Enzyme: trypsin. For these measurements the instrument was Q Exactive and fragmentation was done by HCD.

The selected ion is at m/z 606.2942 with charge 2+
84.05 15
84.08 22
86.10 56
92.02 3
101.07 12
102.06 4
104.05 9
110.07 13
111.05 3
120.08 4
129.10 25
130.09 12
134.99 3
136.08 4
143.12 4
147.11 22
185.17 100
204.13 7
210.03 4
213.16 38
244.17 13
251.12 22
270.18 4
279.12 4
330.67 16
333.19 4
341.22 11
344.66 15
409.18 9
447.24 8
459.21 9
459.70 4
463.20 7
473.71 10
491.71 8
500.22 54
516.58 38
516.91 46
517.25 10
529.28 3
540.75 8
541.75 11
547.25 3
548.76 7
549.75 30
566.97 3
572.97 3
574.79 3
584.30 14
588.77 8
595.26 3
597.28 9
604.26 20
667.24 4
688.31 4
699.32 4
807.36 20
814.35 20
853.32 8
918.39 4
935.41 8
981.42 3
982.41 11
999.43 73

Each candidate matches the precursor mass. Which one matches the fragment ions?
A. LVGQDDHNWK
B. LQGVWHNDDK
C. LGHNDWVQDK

Option A, LVGQDDHNWK.

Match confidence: very high, 99%
What each peak is:
- a2+, 185.17
- y8+, 999.43
- imm L/I, 86.10
- y8++, 500.22
- b2+, 213.16
- y9++, 549.75
- y1-H2O+, 129.10
- y1+, 147.11
- imm K-NH3, 84.08
- y6+, 814.35
- imm Q-NH3, 84.05
- y4+, 584.30
- imm H, 110.07
- y1-NH3+, 130.09
- imm Q, 101.07
- y8-NH3+, 982.41
- y8-NH3++, 491.71
- y3+, 447.24
- y9-H2O++, 540.75
- y7-NH3++, 463.20
- b3+, 270.18
- y5+, 699.32
- y2+, 333.19
- y8-H2O+, 981.42